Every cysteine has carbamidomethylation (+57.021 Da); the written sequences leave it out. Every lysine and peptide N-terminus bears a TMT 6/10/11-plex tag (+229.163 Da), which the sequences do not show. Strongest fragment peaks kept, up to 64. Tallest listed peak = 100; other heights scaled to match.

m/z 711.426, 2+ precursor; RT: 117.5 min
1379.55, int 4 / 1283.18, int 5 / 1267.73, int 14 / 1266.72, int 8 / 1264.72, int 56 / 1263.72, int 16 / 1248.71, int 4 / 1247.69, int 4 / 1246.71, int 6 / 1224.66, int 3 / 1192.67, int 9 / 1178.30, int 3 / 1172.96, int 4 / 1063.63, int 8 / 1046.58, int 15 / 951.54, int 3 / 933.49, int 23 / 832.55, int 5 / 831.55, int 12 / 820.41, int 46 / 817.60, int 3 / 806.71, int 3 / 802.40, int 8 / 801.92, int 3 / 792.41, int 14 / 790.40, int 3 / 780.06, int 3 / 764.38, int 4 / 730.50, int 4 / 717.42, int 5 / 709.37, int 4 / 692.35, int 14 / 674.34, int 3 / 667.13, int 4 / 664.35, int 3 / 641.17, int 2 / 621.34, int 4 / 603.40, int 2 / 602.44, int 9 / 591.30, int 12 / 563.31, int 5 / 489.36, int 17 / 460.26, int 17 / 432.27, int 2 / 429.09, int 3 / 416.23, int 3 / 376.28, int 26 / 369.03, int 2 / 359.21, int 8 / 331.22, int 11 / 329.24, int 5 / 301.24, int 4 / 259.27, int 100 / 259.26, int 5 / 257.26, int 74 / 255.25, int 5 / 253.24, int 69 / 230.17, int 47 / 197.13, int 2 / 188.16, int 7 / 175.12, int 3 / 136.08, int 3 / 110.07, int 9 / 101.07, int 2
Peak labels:
101.07	Q immonium
230.17	whole tag
331.22	a1
359.21	b1
376.28	y1
432.27	a2
460.26	b2
489.36	y2
563.31	a3
591.30	b3
602.44	y3
664.35	a4
674.34	b4-H2O
692.35	b4
730.50	y4
792.41	a5
802.40	b5-H2O
820.41	b5
831.55	y5
933.49	b6
1046.58	b7
1063.63	y7
Interpretation: ETMTQILK
Estimated probability: 0.99
Alternative assignments: -
Mods: only the fixed ones
Molecular formula: C57[13C]8H114N12[15N]2O18S
Calculated monoisotopic mass: 1420.8365 Da
Cleavages seen: 7 of 7
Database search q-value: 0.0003
Protein match: Ribosomal protein S6 kinase (MGAL_10B027742, A0A8B6C8G8)
Residues: 266-273
Species: Mytilus galloprovincialis
Observed mass: 1420.837 Da
Residues whose order the peaks leave open: none

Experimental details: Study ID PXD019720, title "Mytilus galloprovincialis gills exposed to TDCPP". In terms of species, the sample is from Mytilus galloprovincialis. Recorded for this sample: run type: fraction series; material: gills; mixed conditions: control, solvent control (acetone) and TDCPP 10 µg/L at 7 and 28 days; extract: high pH reversed-phase peptide fraction; fraction: fraction 5. Peptides were produced with trypsin as the protease. These spectra were measured on LTQ Orbitrap Elite.